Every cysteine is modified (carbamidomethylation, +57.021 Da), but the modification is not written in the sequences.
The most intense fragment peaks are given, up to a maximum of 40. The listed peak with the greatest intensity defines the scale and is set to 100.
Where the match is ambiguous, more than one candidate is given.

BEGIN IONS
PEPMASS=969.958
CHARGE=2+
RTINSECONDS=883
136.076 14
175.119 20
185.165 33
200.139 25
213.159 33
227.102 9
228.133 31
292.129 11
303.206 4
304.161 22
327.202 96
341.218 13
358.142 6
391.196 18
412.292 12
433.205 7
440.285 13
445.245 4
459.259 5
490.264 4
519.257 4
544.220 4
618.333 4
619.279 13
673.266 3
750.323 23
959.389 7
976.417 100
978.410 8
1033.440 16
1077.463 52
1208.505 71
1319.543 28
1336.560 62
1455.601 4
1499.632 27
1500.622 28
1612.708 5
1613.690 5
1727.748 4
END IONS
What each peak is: y1 +R (175.119), y2 +E (304.161), y3 +E (433.205), y4 +W (619.279), y5 +M (750.323), y7 +PE (976.417), y8 +T (1077.463), y9 +M (1208.505), y10 +Q (1336.560), y11 +Y (1499.632), y12 +L (1612.708), b2 +VI (213.159), b3 +N (327.202), b4 +L (440.285), y7-NH3 (959.389), y10-NH3 (1319.543), a2 (185.165), a4 (412.292), int. IN-CO (200.139), int. PE (227.102), int. IN (228.133), int. YQ (292.129), int. INL (341.218), int. PEM (358.142), int. NLY (391.196), int. NLYQ (519.257), int. PEMW (544.220), int. PEMWE (673.266), immonium Y (136.076)
Sequence: VINLYQMTPEMWEER 99%
Modified residues: none; Matched intensity: 90%

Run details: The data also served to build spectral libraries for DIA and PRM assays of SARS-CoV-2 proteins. Proteins were digested with trypsin. MS instrument: Orbitrap Fusion Lumos.